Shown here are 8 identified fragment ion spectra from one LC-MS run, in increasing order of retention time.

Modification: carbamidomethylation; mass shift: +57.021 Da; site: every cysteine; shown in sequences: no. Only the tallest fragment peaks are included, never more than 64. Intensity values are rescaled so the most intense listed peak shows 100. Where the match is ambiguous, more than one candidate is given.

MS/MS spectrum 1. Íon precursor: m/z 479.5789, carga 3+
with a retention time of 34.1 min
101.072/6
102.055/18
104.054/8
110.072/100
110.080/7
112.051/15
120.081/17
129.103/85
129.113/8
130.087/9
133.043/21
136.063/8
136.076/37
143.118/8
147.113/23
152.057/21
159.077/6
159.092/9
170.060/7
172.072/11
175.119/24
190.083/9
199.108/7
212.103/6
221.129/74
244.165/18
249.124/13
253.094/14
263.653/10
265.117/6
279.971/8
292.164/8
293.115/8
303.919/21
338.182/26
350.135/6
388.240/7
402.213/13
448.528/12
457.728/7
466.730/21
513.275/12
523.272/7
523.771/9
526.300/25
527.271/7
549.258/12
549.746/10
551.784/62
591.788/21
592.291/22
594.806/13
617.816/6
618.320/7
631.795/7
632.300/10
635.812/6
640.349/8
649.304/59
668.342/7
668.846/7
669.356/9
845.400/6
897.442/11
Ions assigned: 129.103 is y1-H2O, 221.129 is a2, 136.076 is imm. Y, 526.300 is y5, 147.113 is y1, 244.165 is y2, 102.055 is imm. E, 120.081 is imm. F, 249.124 is b2, 594.806 is y10 2+, 513.275 is y9 2+, 897.442 is y8, 263.653 is y5 2+, 130.087 is y1-NH3, 640.349 is y6, 668.342 is b5, 101.072 is imm. Q
Sequence: TFYKQENPNAPK
How sure: 0.99
Calculated mass: 1435.7096 Da; Share of listed intensity explained: 36%; Order taken from the database: T1-F2, P8-A10

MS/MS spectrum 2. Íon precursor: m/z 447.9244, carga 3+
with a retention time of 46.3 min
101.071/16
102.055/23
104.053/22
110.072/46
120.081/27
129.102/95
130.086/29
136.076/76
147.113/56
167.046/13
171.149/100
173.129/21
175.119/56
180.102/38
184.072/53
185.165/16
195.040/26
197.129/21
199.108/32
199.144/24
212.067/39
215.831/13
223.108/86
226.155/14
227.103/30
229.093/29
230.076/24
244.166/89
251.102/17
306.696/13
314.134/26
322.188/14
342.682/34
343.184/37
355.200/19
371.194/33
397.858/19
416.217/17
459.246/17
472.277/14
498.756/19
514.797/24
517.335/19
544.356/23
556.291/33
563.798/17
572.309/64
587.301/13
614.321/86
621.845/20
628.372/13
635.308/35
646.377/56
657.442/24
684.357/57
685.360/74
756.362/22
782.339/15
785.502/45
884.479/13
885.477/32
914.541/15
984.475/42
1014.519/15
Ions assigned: 171.149 is a2, 572.309 is y10 2+, 175.119 is y1, 785.502 is y7, 199.144 is b2, 514.797 is y9 2+, 657.442 is y5, 102.055 is imm. E, 544.356 is y4, 621.845 is y11 2+, 563.798 is y10-NH3 2+, 101.071 is imm. Q, 914.541 is y8
Sequence: VVDNEGALQLKR
How sure: 0.90
Calculated mass: 1340.7412 Da; Share of listed intensity explained: 21%; Order taken from the database: G6-A7, Q9-K11

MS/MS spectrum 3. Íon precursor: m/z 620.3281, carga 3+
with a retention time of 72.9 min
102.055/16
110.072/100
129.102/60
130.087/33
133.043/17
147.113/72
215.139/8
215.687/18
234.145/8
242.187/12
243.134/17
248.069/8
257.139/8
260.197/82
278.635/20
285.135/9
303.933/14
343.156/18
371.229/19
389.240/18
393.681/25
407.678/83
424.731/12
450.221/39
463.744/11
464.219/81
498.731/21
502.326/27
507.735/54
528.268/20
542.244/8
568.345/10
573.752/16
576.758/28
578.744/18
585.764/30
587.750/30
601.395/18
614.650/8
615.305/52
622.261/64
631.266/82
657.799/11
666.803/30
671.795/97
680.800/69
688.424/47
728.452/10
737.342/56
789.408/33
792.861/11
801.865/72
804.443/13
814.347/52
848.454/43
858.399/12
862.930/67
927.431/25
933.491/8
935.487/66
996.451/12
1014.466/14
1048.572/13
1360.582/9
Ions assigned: 110.072 is imm. H, 147.113 is y1, 129.102 is y1-H2O, 130.087 is y1-NH3, 528.268 is b8 2+, 102.055 is imm. E, 804.443 is y7, 463.744 is b7 2+, 614.650 is precursor-NH3 3+, 933.491 is y8, 234.145 is y2
Sequence: LRLDYQHEIESLQSK
How sure: 0.90
Calculated mass: 1857.9585 Da; Share of listed intensity explained: 17%; Order taken from the database: L1-H7, I9-Q13
Likely also present: HFRDEELSCSVLELK, 3+, precursor 621.31. Ions: 260.197 is y2, 285.135 is b2, 389.240 is y3, 502.326 is y4, 601.395 is y5, 688.424 is y6, 814.347 is b6, 848.454 is y7, 927.431 is b7, 935.487 is y8, 1014.466 is b8, 1048.572 is y9

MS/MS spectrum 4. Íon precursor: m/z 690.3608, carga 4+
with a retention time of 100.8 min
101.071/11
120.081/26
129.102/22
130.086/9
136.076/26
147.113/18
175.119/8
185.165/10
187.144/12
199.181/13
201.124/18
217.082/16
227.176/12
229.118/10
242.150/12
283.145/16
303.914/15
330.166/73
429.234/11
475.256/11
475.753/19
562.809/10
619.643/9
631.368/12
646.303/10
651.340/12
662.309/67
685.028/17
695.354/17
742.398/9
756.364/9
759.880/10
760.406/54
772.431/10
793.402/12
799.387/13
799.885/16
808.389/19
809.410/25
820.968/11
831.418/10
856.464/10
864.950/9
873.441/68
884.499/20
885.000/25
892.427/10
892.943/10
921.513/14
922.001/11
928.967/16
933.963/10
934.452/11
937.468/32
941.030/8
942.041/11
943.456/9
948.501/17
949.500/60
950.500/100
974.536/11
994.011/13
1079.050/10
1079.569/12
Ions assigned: 873.441 is y15 2+, 937.468 is y16 2+, 136.076 is imm. Y, 809.410 is y13 2+, 695.354 is y11 2+, 928.967 is y16-NH3 2+, 994.011 is y17 2+, 101.071 is imm. Q, 646.303 is y5, 759.880 is y12 2+, 1079.050 is y19 2+, 175.119 is y1
Sequence: TSSNVLGIIQGAVEPDRYVIYGNHR
How sure: 0.90
Calculated mass: 2757.4198 Da; Share of listed intensity explained: 20%; Order taken from the database: T1-L6, G7-I8, G11-A12, P15-I20, Y21-H24

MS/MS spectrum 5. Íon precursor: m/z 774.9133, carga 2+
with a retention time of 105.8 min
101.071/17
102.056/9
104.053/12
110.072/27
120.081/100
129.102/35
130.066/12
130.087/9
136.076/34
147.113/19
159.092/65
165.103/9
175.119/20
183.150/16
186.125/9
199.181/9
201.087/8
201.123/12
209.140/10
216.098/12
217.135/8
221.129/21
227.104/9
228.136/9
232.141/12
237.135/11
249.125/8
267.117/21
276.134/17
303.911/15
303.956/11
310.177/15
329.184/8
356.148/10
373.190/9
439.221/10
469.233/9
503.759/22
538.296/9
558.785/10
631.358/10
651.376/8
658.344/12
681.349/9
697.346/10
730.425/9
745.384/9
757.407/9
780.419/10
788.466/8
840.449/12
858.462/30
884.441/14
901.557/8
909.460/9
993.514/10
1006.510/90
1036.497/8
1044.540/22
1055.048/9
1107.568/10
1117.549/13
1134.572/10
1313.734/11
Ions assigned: 120.081 is imm. F, 175.119 is y1, 216.098 is b2, 993.514 is y9, 1107.568 is y10, 538.296 is b5-H2O, 329.184 is b3
Sequence: NTLLNGAAIFFPDR
How sure: 0.90
Calculated mass: 1547.8096 Da; Share of listed intensity explained: 16%; Order taken from the database: N1-T2, G6-D13
Likely also present: SAEKEISLWFQPEELVEYK, 3+, precursor 775.73. Ions: 147.113 is y1, 310.177 is y2, 439.221 is y3, 651.376 is y5, 658.344 is b6, 780.419 is y6, 858.462 is b8, 909.460 is y7, 1006.510 is y8, 1044.540 is b9, 1134.572 is y9

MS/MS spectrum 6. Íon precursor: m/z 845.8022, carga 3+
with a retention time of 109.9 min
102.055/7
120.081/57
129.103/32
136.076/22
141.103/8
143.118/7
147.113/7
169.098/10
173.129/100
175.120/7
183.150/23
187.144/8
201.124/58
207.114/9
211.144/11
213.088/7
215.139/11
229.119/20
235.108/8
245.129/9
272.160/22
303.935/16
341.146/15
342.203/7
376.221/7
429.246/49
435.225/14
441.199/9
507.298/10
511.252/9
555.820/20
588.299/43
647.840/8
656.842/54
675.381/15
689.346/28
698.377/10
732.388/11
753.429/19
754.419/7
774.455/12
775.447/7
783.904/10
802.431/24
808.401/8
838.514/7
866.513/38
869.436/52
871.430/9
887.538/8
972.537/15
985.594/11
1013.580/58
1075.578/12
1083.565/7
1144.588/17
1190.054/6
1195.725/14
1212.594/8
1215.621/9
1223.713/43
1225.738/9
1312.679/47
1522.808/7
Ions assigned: 173.129 is int. IS-CO, 201.124 is int. IS, 1013.580 is b9, 120.081 is imm. F, 656.842 is y13 2+, 1312.679 is y13, 588.299 is y5, 1223.713 is b11, 866.513 is b8, 129.103 is y1-H2O, 689.346 is y6, 802.431 is y7, 183.150 is int. PI-CO, 555.820 is b10 2+, 753.429 is b7, 1144.588 is y11, 972.537 is y9, 341.146 is int. PAGD, 1195.725 is a11, 211.144 is int. PI, 215.139 is int. LT, 169.098 is int. PA, 507.298 is b9 2+, 511.252 is int. PAGDGL, 1215.621 is y12, 245.129 is int. FP, 187.144 is int. LT-CO, 647.840 is y13-H2O 2+, 141.103 is int. PA-CO, 838.514 is a8, 147.113 is y1, 213.088 is int. PD, 376.221 is y3, 102.055 is a1, 1522.808 is y15
Sequence: ERPISLGIFPLPAGDGLLTPDTQK
How sure: 0.99
Calculated mass: 2534.3744 Da; Share of listed intensity explained: 68%; Order taken from the database: E1-G7, G14-D15, G16-L17, P20-D21, T22-Q23

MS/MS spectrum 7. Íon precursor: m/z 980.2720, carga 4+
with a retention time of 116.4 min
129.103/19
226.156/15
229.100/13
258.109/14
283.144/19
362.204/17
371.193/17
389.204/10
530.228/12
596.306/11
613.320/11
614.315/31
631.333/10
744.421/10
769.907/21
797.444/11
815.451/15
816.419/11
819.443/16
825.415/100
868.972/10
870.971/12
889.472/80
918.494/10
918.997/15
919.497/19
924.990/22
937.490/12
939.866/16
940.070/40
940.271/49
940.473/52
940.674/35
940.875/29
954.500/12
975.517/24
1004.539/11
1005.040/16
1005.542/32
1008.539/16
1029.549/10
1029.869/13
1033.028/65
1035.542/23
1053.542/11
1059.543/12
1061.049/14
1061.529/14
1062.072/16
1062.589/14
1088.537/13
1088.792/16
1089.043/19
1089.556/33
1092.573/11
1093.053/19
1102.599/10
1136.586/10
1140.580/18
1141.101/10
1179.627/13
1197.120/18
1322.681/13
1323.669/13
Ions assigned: 889.472 is y16 2+, 1033.028 is y19 2+, 1089.556 is y20 2+, 975.517 is y18 2+, 1035.542 is b20 2+, 924.990 is y17 2+, 919.497 is b18-NH3 2+ 13C, 129.103 is y1-H2O, 1197.120 is y22 2+, 362.204 is y3, 371.193 is b4-H2O, 1062.072 is b21-H2O 2+, 815.451 is b8, 918.997 is b18-NH3 2+, 258.109 is b3-H2O, 1179.627 is y10, 870.971 is b17 2+, 797.444 is b8-H2O, 613.320 is b6-H2O, 918.494 is b18-H2O 2+, 389.204 is b4, 631.333 is b6, 744.421 is b7
Sequence: STSLLELAPKPTSSINTIDTAPLSSVDSLINKFDSQK
How sure: 0.90
Calculated mass: 3917.0521 Da; Share of listed intensity explained: 37%; Order taken from the database: S1-L4, L5-E6, P9-I15, N16-T17, P22-D27, S28-D34, S35-K37

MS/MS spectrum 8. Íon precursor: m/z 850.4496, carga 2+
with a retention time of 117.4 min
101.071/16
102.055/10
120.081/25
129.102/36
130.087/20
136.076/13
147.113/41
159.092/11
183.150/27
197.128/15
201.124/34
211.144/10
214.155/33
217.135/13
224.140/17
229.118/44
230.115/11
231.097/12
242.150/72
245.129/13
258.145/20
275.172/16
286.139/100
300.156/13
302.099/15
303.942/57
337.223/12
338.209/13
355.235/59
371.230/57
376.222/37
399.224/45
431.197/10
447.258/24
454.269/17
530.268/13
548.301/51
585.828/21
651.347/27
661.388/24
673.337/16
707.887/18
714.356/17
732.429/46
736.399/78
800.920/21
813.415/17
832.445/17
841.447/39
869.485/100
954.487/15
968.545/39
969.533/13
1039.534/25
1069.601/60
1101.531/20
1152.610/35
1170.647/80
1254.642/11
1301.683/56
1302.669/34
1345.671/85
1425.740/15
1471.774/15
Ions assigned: 1345.671 is y11, 242.150 is b2, 355.235 is b3, 147.113 is y1, 841.447 is precursor-H2O 2+, 129.102 is y1-H2O, 214.155 is a2, 120.081 is imm. F, 130.087 is y1-NH3, 1101.531 is y9, 224.140 is b2-H2O, 673.337 is y11 2+, 101.071 is a1, 954.487 is y8, 338.209 is b3-NH3, 337.223 is b3-H2O
Sequence: QLIPFFTTLNCAFK
How sure: 0.90
Calculated mass: 1698.8803 Da; Share of listed intensity explained: 26%; Order taken from the database: Q1-L2, P4-F5, T7-F13

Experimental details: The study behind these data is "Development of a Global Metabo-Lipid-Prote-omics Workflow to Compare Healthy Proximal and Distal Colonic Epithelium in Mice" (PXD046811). Sample species: Mus musculus. Sample conditions: genotype: wild type; health: healthy. Digest: trypsin. Fragmentation: HCD; instrument: Q Exactive HF-X.